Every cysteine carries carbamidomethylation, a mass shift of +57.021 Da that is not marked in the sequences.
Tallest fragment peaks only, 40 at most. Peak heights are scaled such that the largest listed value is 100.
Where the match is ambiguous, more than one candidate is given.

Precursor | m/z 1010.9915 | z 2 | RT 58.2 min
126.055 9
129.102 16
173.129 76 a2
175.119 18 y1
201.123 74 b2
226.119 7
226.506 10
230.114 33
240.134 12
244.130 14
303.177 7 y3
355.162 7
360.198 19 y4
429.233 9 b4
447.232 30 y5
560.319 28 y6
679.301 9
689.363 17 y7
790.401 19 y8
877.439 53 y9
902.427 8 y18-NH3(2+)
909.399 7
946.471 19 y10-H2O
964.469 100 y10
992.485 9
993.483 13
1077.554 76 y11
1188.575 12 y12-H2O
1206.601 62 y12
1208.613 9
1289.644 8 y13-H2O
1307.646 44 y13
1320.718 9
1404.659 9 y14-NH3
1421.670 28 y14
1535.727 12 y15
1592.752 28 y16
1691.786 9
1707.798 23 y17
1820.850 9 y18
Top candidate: TVLDGNNTELSSTELSGGAR (confidence 0.99)
Modifications: none; Calculated mass: 2019.9709 Da; Precursor mass error: -1.2 ppm; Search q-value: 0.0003; Measured neutral mass: 2019.968 Da; Residues whose order the peaks leave open: T1-V2, G18-A19

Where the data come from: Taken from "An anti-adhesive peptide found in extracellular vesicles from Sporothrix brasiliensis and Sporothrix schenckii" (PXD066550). Sample from Sporothrix sp. The protease used was trypsin. Run on Orbitrap Exploris 480, fragmented with HCD.